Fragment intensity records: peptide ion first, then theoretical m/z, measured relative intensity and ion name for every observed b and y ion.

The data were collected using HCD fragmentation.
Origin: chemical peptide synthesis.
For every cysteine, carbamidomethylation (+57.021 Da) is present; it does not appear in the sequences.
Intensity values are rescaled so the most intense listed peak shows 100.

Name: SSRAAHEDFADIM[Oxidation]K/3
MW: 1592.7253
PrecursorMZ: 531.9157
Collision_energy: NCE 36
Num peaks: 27
147.113 14 y1
175.071 1 b2
294.148 16 y2
305.656 39 b6(2+)
331.172 4 b3
370.178 22 b7(2+)
370.686 5 y6(2+)
402.210 4 b4
407.232 7 y3
427.691 83 b8(2+)
428.199 30 y7(2+)
473.247 29 b5
492.721 1 y8(2+)
501.225 26 b9(2+)
522.259 5 y4
536.744 19 b10(2+)
593.296 7 y5
594.257 100 b11(2+)
610.306 29 b6
650.799 3 b12(2+)
739.348 4 b7
740.365 5 y6
854.375 8 b8
855.392 6 y7
984.434 1 y8
1072.481 1 b10
1187.508 8 b11

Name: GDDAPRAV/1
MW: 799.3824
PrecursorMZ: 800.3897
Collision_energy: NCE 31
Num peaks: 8
288.083 8 b3
359.120 4 b4
442.277 17 y4
456.173 2 b5
513.314 100 y5
612.274 8 b6
628.341 62 y6
683.311 3 b7

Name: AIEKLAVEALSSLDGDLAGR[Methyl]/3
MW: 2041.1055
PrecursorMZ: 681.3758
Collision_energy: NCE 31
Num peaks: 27
185.128 10 b2
189.135 3 y1
246.156 8 y2
314.171 3 b3
317.193 11 y3
415.722 2 y8(2+)
427.753 11 b8(2+)
430.277 20 y4
442.266 3 b4
463.271 26 b9(2+)
519.813 6 b10(2+)
545.304 9 y5
555.350 4 b5
563.329 5 b11(2+)
602.326 56 y6
626.387 11 b6
717.353 100 y7
725.456 15 b7
830.437 28 y8
854.498 25 b8
917.469 29 y9
925.535 60 b9
1004.501 38 y10
1038.619 11 b10
1117.585 3 y11
1125.651 3 b11
1212.683 2 b12

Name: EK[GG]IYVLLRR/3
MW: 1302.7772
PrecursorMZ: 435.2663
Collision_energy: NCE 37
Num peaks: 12
175.119 33 y1
222.656 2 y3(2+)
279.198 7 y4(2+)
328.732 15 y5(2+)
331.220 2 y2
410.264 100 y6(2+)
444.304 6 y3
466.806 95 y7(2+)
557.388 11 y4
587.875 3 y8(2+)
656.457 6 y5
819.520 6 y6

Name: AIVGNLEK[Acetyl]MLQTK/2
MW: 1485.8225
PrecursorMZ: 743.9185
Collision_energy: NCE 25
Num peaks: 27
147.113 7 y1
185.128 51 b2
248.160 26 y2
284.197 18 b3
341.218 7 b4
376.219 24 y3
455.261 9 b5
489.303 23 y4
516.792 4 y8(2+)
568.345 12 b6
573.813 5 y9(2+)
602.324 10 y10(2+)
620.344 24 y5
651.858 100 y11(2+)
697.388 5 b7
708.400 5 y12(2+)
790.449 33 y6
867.493 6 b8
919.492 62 y7
998.534 9 b9
1032.576 27 y8
1111.618 7 b10
1146.619 21 y9
1203.640 77 y10
1239.677 6 b11
1302.709 36 y11
1340.724 2 b12

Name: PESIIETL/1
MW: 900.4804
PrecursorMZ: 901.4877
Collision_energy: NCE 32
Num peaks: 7
227.103 47 b2
233.150 6 y2
314.135 100 b3
427.219 84 b4
540.303 24 b5
669.345 14 b6
770.393 10 b7

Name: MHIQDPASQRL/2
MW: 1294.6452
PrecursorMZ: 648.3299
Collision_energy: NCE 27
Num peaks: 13
269.107 100 b2
288.203 2 y2
382.191 49 b3
416.262 3 y3
503.294 4 y4
510.249 11 b4
582.810 39 y10(2+)
625.276 36 b5
671.383 81 y6
786.410 25 y7
793.366 3 b7
914.469 64 y8
1027.553 82 y9

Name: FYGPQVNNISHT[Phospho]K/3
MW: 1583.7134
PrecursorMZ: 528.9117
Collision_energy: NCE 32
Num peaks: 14
147.113 100 y1
311.139 52 b2
328.127 17 y2
465.186 23 y3
552.218 97 y4
593.272 36 b5
609.287 50 y10(2+)
637.798 71 y11(2+)
665.302 29 y5
719.330 20 y12(2+)
779.345 36 y6
806.383 27 b7
893.388 66 y7
992.456 50 y8

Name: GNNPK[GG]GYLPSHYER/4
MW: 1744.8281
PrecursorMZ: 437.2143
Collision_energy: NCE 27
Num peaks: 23
172.072 28 b2
175.119 9 y1
286.115 14 b3
302.646 14 y4(2+)
304.162 3 y2
313.156 3 b5(2+)
346.162 5 y5(2+)
383.167 7 b4
394.688 100 y6(2+)
451.230 29 y7(2+)
455.230 5 y10(3+)
467.225 16 y3
487.581 42 y11(3+)
525.595 5 y12(3+)
532.762 6 y8(2+)
561.272 50 y9(2+)
604.284 15 y4
625.305 4 b5
682.327 9 b6
691.316 19 y5
730.868 4 y11(2+)
788.369 91 y6
901.453 8 y7

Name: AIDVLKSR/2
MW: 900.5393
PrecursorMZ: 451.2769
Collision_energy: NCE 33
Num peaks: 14
175.119 22 y1
185.128 15 b2
252.169 3 y4(2+)
262.151 8 y2
300.155 25 b3
301.703 4 y5(2+)
359.216 14 y6(2+)
390.246 18 y3
399.224 3 b4
415.758 10 y7(2+)
503.330 38 y4
602.398 27 y5
717.425 100 y6
830.509 2 y7

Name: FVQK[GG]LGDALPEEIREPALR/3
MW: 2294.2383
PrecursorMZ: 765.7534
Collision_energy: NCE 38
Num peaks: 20
175.119 52 y1
247.144 10 b2
288.203 8 y2
375.203 8 b3
427.764 20 y7(2+)
456.293 44 y4
492.285 9 y8(2+)
556.807 3 y9(2+)
585.336 10 y5
605.333 39 y10(2+)
661.875 14 y11(2+)
697.394 100 y12(2+)
754.907 14 y13(2+)
783.418 97 y14(2+)
839.960 79 y15(2+)
854.521 4 y7
961.029 29 y16(2+)
1025.058 8 y17(2+)
1112.606 6 y9
1209.659 8 y10